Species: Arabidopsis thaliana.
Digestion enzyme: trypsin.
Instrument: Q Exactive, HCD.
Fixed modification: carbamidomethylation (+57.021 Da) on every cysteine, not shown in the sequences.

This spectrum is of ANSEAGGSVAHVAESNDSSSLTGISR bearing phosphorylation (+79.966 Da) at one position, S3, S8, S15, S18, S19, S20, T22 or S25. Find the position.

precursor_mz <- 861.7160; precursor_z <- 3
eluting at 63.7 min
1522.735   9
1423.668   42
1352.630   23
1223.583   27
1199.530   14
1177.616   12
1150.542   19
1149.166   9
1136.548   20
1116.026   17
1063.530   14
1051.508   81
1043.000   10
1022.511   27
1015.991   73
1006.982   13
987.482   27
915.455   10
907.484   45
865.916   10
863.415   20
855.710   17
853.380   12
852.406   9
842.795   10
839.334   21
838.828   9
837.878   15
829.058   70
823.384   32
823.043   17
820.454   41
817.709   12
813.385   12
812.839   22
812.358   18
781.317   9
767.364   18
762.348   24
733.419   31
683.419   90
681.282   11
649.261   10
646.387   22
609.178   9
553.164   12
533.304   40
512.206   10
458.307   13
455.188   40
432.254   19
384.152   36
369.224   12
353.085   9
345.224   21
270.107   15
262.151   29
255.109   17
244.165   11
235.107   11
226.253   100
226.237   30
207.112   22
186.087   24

The answer is S3, corresponding to ANS(+79.97)EAGGSVAHVAESNDSSSLTGISR. Localization to S3 is in line with y20^2 at 987.482, y21^2 at 1015.991 and y22^2 at 1051.508; localization to S8 is not. The assignment to S3 agrees with y21^2 at 1015.991, y22^2 at 1051.508 and y14 at 1423.668, while the assignment to S15 does not. With the modification on S3 there is a fit to y9 at 907.484, y21^2 at 1015.991 and y22^2 at 1051.508; with it on S18 there is not.

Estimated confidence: 0.99
What each peak is: 262.151: y2, 432.254: y4, 533.304: y5, 646.387: y6, 733.419: y7, 820.454: y8, 907.484: y9, 1022.511: y10, 1136.548: y11, 1223.583: y12, 1352.630: y13, 1423.668: y14, 1522.735: y15, 865.916: y17^2, 915.455: y18^2, 987.482: y20^2, 1015.991: y21^2, 1051.508: y22^2, 1116.026: y23^2, 1199.530: y24^2, 186.087: b2, 353.085: b3, 553.164: b5, 781.317: b16^2, 838.828: b17^2, 1006.982: y21-H2O^2, 1043.000: y22-NH3^2, 1150.542: y24-H3PO4^2, 255.109: b3-H3PO4, 384.152: b4-H3PO4, 455.188: b5-H3PO4, 512.206: b6-H3PO4, 829.058: parent-H3PO4^3, 855.710: parent-H2O^3